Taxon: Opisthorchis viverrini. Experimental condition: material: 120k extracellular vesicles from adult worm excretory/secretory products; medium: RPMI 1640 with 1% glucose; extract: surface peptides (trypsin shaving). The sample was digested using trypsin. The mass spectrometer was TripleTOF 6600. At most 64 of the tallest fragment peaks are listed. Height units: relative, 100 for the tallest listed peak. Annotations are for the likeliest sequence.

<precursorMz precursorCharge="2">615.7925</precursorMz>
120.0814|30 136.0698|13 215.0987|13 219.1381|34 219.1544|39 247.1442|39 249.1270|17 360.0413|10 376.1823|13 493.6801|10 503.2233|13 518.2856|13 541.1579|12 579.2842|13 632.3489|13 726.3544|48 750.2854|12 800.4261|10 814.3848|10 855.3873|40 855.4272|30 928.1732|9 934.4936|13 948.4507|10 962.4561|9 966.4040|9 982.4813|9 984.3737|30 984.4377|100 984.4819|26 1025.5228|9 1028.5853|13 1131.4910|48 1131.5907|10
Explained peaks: 579.2842 y(4), 726.3544 y(5), 855.3873 y(6), 984.4377 y(7), 1131.4910 y(8), 247.1442 b(2), 376.1823 b(3), 120.0814 imm(F)
Candidate: VFEEFEQFR
Probability correct: 99%
Modifications: none
Matched intensity: 46%
Backbone bonds with an ion: 5 of 8
Observed mass: 1229.570 Da
Residues the ladder does not order: E6-R9